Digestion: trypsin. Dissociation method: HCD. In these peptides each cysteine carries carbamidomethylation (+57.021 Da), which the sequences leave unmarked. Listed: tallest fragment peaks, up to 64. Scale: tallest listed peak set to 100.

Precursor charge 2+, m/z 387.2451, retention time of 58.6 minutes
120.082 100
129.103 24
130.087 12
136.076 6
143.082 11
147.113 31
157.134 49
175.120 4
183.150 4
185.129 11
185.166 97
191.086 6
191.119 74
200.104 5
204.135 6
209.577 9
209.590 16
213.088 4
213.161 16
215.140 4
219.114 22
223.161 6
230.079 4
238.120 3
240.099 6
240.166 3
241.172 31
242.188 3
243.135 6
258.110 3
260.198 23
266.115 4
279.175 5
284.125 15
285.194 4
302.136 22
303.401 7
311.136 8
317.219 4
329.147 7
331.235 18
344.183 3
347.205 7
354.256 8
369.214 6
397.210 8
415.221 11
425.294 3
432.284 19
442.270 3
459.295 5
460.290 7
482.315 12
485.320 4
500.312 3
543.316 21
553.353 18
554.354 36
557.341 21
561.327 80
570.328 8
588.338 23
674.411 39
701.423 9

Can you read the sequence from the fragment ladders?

Precursor m/z 387.2451, charge 2+, neutral mass 772.476 Da.

The y ions, taken from the C-terminus, build up from water plus a proton (19.018):
y1 147.113: +128.095 = K
y2 260.198: +113.085 = L/I
y3 331.235: +71.037 = A
y4 432.284: +101.049 = T
y5 561.327: +129.043 = E
y6 674.411: +113.084 = L/I
From the last y ion to the whole peptide (MH+): 99.07 = V

The peptide VIETAIK is the match, with a theoretical mass of 772.469 Da. The mass differences alone cannot distinguish L from I.

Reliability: almost certain
Assigned peaks: 147.113 [y1], 260.198 [y2], 331.235 [y3], 432.284 [y4], 561.327 [y5], 674.411 [y6], 213.161 [b2], 129.103 [y1-H2O], 130.087 [y1-NH3], 242.188 [y2-H2O], 543.316 [y5-H2O], 185.166 [a2], 284.125 [internal ETA-H2O], 302.136 [internal ETA], 344.183 [internal IET], 415.221 [internal IETA]